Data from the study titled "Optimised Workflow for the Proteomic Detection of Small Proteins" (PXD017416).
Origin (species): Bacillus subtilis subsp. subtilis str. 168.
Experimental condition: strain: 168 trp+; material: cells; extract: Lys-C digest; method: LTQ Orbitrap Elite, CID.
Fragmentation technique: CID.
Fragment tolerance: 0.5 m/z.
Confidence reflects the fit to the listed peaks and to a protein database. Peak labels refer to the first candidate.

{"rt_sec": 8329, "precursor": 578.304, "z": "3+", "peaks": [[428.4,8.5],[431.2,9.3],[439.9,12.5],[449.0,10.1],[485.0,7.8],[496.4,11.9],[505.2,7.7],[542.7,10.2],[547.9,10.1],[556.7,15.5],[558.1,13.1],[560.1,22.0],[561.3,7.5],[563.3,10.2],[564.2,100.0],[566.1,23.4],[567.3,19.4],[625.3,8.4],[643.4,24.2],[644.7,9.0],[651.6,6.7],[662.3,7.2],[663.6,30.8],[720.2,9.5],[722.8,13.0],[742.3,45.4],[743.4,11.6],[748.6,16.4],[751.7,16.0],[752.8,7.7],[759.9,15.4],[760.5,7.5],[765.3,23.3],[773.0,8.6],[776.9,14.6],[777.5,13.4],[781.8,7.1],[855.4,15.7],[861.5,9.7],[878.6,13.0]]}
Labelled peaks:
643.4	y5
742.3	y6
855.4	y7
428.4	y7++
485.0	y8++
663.6	y11++
720.2	y12++
776.9	y13++
505.2	b4
765.3	b6
878.6	b7
439.9	b7++
496.4	b8++
743.4	y6 M+1
Putative peptide: [Carbamyl]-HNLPFLLLVDDEHK
Match confidence: strong, 85%
Close rivals: another sequence or form (very weak, 15%)
Mods: carbamylation on the N-terminus | Formula: C79H121N21O23 | Calculated mass: 1731.8944 Da | Explained intensity: 37% | Bonds covered: 8 of 13 | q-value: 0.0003 | Protein: Peroxiredoxin Bcp (ygaF, Q796Y8) | Precursor neutral mass: 1731.890 Da | Residues whose order the peaks leave open: F5-L6, D10-K14